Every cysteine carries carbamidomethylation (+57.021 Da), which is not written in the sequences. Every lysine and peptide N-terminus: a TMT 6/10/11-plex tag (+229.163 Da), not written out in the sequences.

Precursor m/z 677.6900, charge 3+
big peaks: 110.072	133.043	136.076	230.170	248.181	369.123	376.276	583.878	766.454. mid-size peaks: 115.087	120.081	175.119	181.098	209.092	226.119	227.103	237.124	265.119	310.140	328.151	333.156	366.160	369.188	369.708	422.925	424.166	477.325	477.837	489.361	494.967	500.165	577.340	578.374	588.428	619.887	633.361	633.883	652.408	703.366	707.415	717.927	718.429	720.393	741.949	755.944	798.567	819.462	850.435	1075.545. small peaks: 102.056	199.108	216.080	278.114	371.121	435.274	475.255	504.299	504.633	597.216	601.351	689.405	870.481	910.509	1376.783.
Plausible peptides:
1. NMLDFPQHVSPCK: 0.99
Molecular formula: C84[13C]8H145N21[15N]2O24S2
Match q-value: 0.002
Protein: Thimet oligopeptidase (THOP1, A0A669BT44)
Location: 125-137
Protein's organism: Oreochromis niloticus
Residues whose order the peaks leave open: N1-M2, L3-D4, P6-Q7, P11-C12
What each peak is: 110.07 -> imm H, 120.08 -> imm F, 133.04 -> imm C(cam), 230.17 -> intact tag, 376.28 -> y1, 475.26 -> b2, 633.36 -> y3, 703.37 -> b4, 720.39 -> y4, 819.46 -> y5, 850.44 -> b5, 1075.55 -> b7

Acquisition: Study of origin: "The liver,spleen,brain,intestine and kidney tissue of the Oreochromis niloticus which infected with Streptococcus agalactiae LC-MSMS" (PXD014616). The biological material was derived from Oreochromis niloticus niloticus. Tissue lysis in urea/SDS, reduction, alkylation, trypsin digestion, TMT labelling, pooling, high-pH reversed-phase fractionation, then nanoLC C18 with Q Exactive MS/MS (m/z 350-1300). Recorded for this sample: fraction: 5. Proteins were digested with trypsin. The peptide ions were fragmented by HCD; the mass spectrometer was Q Exactive.